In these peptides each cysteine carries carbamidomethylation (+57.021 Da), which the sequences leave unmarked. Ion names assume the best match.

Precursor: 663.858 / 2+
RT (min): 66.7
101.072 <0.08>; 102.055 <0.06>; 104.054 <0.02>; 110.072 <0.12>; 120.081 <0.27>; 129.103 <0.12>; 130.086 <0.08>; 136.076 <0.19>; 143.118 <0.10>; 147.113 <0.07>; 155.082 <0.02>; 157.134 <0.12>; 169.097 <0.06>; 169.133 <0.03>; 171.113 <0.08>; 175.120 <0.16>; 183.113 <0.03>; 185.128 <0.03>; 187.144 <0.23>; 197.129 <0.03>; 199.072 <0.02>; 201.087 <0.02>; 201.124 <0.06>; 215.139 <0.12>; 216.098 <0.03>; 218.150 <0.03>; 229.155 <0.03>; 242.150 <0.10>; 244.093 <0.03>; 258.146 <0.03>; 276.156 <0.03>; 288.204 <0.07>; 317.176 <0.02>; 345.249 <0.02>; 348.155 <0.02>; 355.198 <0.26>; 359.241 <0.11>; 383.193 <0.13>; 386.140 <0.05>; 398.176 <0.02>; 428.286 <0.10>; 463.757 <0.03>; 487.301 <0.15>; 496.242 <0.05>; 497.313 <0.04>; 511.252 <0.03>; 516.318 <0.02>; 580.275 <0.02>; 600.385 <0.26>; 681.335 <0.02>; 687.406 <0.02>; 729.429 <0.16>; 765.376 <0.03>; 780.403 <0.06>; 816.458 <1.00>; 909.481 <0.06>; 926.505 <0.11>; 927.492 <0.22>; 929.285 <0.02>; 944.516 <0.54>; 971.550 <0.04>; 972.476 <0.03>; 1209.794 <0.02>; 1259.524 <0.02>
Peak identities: [(175.12, "y1"), (288.20, "y2"), (359.24, "y3"), (487.30, "y4"), (600.39, "y5"), (729.43, "y6"), (816.46, "y7"), (944.52, "y8"), (199.07, "b2"), (383.19, "b4"), (511.25, "b5"), (926.51, "y8-H2O"), (927.49, "y8-NH3"), (463.76, "y8-H2O++"), (580.28, "b6-H2O"), (355.20, "a4"), (157.13, "internal AI-CO"), (185.13, "internal AI"), (216.10, "internal QS"), (242.15, "internal IQ"), (101.07, "immonium Q"), (102.06, "immonium E")]
Proposed sequence: (pyro)-QSAIQSELQALR
Confidence: high
PTMs: cyclisation to pyroglutamate on the N-terminus
Molecular formula: C56H95N17O20
Calculated mass: 1325.6939 Da
Matched intensity: 60%
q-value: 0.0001
Protein match: Nuclease SbcCD subunit C (sbcC, A0AAE6M7S3)
Protein positions: 711-722

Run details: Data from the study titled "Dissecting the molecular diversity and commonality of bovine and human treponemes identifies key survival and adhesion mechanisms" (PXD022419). Comparative genomics of bovine digital dermatitis treponemes, human treponemes and a bovine gastrointestinal treponeme, supported by shotgun proteomics of the sequenced strains grown in routine culture. Proteomes were used to confirm expression of genes unique to bovine strains, such as the phosphate utilisation cluster and the mannuronic acid sugar pathway. Conditions of this sample: organism: Treponema phagedenis; material: cell pellet. Proteins were proteolysed with trypsin. MS/MS acquired on Q Exactive.